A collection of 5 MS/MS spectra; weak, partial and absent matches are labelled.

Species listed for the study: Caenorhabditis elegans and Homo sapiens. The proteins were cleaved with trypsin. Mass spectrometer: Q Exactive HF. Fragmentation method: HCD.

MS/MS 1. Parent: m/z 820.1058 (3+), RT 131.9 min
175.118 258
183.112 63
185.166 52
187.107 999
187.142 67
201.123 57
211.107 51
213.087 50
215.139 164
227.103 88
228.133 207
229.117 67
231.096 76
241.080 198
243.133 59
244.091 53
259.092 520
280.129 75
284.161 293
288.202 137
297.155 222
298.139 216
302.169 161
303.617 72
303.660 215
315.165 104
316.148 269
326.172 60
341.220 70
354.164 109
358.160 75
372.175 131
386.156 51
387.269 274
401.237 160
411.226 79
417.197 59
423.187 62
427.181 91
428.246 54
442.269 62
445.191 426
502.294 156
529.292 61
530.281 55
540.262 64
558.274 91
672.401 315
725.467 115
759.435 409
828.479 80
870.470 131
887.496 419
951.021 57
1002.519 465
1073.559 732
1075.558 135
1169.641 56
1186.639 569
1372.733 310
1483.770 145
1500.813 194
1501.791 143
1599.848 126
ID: SVEEISTLVQK(+58.01)LADQSGLDVIR
Probability correct: 0.75
Assignments:
175.12  y1
183.11  internal-IS-H2O
187.11  b2
187.14  internal-TL-CO
201.12  internal-IS
211.11  internal-VE-H2O
215.14  internal-TL
228.13  internal-VQ
229.12  internal-VE
231.10  internal-EE-CO
241.08  internal-EE-H2O
243.13  internal-EI
244.09  internal-DQ
259.09  internal-EE
284.16  internal-IST-H2O
288.20  y2
298.14  b3-H2O
302.17  internal-IST
315.17  internal-QK(+58.01)
316.15  b3
341.22  internal-LVQ
354.16  internal-EEI-H2O
358.16  internal-VEE
372.18  internal-EEI
387.27  y3
401.24  internal-STLV
417.20  a4
427.18  b4-H2O
428.25  internal-QK(+58.01)L
445.19  b4
502.29  y4
530.28  a5
540.26  b5-H2O
558.27  b5
672.40  y6
759.44  y7
870.47  y8-NH3
887.50  y8
951.02  y17++
1002.52  y9
1073.56  y10
1186.64  y11
1372.73  y12
1483.77  y13-NH3
1500.81  y13
1599.85  y14

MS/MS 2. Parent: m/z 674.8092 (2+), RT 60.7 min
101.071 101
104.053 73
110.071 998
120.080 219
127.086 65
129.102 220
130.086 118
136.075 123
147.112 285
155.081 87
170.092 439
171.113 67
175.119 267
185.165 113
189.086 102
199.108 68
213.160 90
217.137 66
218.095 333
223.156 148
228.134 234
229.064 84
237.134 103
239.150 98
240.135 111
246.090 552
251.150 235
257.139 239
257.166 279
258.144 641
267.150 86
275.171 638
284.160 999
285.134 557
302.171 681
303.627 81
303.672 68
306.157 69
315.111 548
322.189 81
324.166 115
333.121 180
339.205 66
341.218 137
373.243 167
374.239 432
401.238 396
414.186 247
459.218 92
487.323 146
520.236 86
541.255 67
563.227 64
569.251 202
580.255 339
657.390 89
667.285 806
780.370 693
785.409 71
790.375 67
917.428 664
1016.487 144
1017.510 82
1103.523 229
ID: unassigned

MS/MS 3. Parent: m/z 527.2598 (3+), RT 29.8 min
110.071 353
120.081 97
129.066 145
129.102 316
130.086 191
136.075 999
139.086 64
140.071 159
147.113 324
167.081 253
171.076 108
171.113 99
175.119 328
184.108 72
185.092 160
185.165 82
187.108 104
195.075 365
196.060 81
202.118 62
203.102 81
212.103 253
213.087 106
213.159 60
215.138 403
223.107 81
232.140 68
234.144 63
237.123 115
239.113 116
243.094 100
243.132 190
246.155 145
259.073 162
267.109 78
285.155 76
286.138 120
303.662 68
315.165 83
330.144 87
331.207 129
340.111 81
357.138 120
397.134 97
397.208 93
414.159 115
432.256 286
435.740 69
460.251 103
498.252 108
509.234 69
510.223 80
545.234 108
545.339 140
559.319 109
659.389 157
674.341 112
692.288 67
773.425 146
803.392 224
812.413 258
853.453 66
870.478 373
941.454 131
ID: QTYSTEPNNLK(+58.01)AR
Probability correct: 0.75
Assignments:
136.08  Y immonium
175.12  y1
202.12  a2
212.10  b2-H2O
213.09  b2-NH3
246.16  y2
432.26  y3
435.74  y7++
545.34  y4
692.29  b6-H2O
773.43  y6
853.45  y7-NH3
870.48  y7

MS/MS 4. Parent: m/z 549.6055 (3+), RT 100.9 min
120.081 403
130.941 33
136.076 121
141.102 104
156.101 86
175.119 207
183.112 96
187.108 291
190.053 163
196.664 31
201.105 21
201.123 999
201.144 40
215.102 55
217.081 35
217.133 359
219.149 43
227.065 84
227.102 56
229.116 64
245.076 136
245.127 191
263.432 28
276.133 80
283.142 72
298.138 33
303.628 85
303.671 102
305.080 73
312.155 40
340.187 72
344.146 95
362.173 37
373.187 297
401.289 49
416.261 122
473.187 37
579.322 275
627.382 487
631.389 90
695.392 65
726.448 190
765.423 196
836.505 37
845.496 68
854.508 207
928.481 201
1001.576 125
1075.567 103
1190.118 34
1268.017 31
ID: DIEDVFYK(+58.01)YGAIR
Probability correct: 0.75
Assignments:
120.08  F immonium
136.08  Y immonium
175.12  y1
201.12  a2
229.12  b2
344.15  internal-EDV
416.26  y4
473.19  b4
579.32  y5
765.42  y6
928.48  y7
1075.57  y8

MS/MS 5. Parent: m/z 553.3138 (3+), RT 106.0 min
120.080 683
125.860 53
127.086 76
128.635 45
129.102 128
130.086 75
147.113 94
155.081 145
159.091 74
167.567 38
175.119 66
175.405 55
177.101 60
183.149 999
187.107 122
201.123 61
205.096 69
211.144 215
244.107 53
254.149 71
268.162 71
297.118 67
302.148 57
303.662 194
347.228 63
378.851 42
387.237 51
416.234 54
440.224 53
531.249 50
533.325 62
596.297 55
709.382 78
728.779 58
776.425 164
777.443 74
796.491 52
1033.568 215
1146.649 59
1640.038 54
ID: FGPIPLGSLGWK(+58.01)TVK
Probability correct: 0.75
Assignments:
120.08  F immonium
129.10  y1-H2O
130.09  y1-NH3
147.11  y1
159.09  W immonium
177.10  a2
205.10  b2
268.16  internal-GPI
302.15  b3
347.23  y3
533.33  y4
776.43  y6
1033.57  y9
1146.65  y10